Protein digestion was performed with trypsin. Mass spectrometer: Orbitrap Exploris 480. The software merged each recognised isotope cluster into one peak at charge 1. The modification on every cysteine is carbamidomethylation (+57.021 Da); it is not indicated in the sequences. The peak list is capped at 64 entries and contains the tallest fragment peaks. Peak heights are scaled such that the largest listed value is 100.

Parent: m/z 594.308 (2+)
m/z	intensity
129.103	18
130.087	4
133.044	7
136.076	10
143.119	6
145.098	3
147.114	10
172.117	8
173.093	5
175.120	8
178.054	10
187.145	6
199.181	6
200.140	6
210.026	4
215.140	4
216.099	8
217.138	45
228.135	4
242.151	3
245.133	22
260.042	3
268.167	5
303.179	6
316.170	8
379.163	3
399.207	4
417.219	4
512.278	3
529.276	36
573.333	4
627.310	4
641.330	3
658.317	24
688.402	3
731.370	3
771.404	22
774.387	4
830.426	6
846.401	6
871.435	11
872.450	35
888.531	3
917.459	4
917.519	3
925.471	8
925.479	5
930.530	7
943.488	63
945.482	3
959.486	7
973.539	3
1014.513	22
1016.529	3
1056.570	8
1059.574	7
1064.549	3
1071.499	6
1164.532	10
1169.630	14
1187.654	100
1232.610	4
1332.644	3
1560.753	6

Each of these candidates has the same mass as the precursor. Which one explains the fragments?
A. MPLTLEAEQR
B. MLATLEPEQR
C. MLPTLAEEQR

Final answer: B, MLATLEPEQR.

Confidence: near certain
Matched peaks: y8 at 943.488 | a2 at 217.138 | y4 at 529.276 | y7 at 872.450 | y5 at 658.317 | y6 at 771.404 | b2 at 245.133 | b3 at 316.170 | y8-H2O at 925.471 | y1 at 175.120 | y9 at 1056.570 | TL-CO internal at 187.145 | y2 at 303.179 | AT internal at 173.093 | TL internal at 215.140 | b4-H2O at 399.207 | b4 at 417.219 | b6-H2O at 641.330 | AT-CO internal at 145.098